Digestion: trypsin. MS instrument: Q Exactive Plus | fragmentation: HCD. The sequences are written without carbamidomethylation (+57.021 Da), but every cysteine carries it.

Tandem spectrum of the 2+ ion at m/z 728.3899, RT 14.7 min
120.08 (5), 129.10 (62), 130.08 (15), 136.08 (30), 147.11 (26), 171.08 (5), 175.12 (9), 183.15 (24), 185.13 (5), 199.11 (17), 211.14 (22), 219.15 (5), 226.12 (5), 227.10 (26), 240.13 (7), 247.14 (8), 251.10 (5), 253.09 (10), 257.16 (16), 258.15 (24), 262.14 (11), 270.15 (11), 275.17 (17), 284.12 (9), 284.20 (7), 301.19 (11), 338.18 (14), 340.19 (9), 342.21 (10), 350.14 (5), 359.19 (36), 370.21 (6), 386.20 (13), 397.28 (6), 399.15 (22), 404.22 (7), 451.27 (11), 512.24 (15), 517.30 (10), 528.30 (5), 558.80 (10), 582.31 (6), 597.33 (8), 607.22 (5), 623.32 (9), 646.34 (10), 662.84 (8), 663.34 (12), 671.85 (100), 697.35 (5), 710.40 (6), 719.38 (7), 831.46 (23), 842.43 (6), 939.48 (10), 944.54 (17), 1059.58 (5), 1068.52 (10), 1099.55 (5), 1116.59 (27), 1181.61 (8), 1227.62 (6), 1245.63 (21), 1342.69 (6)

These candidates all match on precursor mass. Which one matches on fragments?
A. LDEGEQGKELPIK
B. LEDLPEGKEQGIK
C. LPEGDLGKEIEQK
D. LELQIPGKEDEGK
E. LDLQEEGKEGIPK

Answer C: LPEGDLGKEIEQK. Series b and y, matched ions: 3 for A, 4 for B, 19 for C, 3 for D and 3 for E.

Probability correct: 99%
What each peak is:
* 147.11 = y1
* 275.17 = y2
* 404.22 = y3
* 517.30 = y4
* 646.34 = y5
* 831.46 = y7
* 944.54 = y8
* 1059.58 = y9
* 1116.59 = y10
* 558.80 = y10 2+
* 1245.63 = y11
* 623.32 = y11 2+
* 1342.69 = y12
* 671.85 = y12 2+
* 211.14 = b2
* 340.19 = b3
* 512.24 = b5
* 939.48 = b9
* 1181.61 = b11
* 129.10 = y1-H2O
* 130.08 = y1-NH3
* 257.16 = y2-H2O
* 258.15 = y2-NH3
* 386.20 = y3-H2O
* 1227.62 = y11-H2O
* 662.84 = y12-H2O 2+
* 663.34 = y12-NH3 2+
* 582.31 = b11-H2O 2+
* 183.15 = a2
* 719.38 = parent-H2O 2+
* 199.11 = internal-PE-CO
* 227.10 = internal-PE
* 284.12 = internal-PEG
* 399.15 = internal-PEGD